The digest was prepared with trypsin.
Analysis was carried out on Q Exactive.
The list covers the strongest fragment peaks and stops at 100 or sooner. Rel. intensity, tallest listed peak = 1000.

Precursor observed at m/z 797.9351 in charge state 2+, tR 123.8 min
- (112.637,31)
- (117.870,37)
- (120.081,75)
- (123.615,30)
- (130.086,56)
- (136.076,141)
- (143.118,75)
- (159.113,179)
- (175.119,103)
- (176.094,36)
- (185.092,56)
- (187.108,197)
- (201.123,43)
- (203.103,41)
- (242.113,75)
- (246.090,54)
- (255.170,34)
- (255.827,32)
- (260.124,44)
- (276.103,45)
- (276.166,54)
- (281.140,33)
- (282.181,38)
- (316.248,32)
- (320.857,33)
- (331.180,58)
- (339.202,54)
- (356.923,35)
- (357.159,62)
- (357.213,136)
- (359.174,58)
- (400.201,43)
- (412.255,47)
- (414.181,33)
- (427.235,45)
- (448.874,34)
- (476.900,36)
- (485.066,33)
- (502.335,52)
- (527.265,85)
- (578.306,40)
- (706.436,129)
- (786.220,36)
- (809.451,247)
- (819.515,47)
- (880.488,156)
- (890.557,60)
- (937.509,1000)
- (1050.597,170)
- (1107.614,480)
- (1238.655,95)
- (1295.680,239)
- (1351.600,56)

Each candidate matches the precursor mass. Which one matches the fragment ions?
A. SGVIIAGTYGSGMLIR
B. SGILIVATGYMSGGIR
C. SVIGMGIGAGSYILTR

Option C, SVIGMGIGAGSYILTR.

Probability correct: 0.99
Peak labels: imm Y (136.076) | a_2 (159.113) | y_1 (175.119) | b_2 (187.108) | internal GMG (246.090) | y_2 (276.166) | b_3-H2O (282.181) | b_4-H2O (339.202) | b_4 (357.213) | internal IGMG (359.174) | y_4 (502.335) | b_6-H2O (527.265) | y_7 (809.451) | y_8 (880.488) | y_9 (937.509) | y_10 (1050.597) | y_11 (1107.614) | y_12 (1238.655) | y_13 (1295.680)